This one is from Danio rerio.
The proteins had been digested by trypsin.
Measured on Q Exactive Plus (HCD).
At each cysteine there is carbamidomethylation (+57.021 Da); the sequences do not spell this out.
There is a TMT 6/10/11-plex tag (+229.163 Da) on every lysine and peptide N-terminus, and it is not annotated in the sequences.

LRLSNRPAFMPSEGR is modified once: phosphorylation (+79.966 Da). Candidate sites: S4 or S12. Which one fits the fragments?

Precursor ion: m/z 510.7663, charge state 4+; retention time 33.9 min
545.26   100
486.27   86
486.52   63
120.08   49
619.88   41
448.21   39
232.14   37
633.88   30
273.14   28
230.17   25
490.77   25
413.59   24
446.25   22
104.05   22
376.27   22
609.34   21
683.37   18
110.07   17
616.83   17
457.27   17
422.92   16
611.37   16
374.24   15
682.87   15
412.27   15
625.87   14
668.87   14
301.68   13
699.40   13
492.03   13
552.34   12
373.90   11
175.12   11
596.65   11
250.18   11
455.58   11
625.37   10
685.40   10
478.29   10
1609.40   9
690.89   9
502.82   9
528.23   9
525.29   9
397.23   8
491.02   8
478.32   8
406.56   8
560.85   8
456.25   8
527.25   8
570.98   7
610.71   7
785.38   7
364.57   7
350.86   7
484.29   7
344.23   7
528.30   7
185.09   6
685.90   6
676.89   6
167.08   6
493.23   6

The modification sits at S4, so the peptide is LRLS[Phospho]NRPAFMPSEGR. Localization to S4 is in line with y5^2 at 273.14, y4 at 448.21 and y5 at 545.26; localization to S12 is not.

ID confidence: 0.99
Peak annotations: 175.12 is y1 | 232.14 is y2 | 448.21 is y4 | 545.26 is y5 | 273.14 is y5^2 | 250.18 is b2^2 | 525.29 is b6^2 | 609.34 is b8^2 | 406.56 is b8^3 | 682.87 is b9^2 | 455.58 is b9^3 | 527.25 is y5-H2O | 528.23 is y5-NH3 | 633.88 is b9-H3PO4^2 | 699.40 is b10-H3PO4^2 | 486.27 is precursor-H3PO4^4 | 167.08 is internal PS-H2O | 185.09 is internal PS | 104.05 is imm M | 120.08 is imm F | 230.17 is whole tag | 486.52 is precursor-H3PO4^4+i | 683.37 is b9^2+i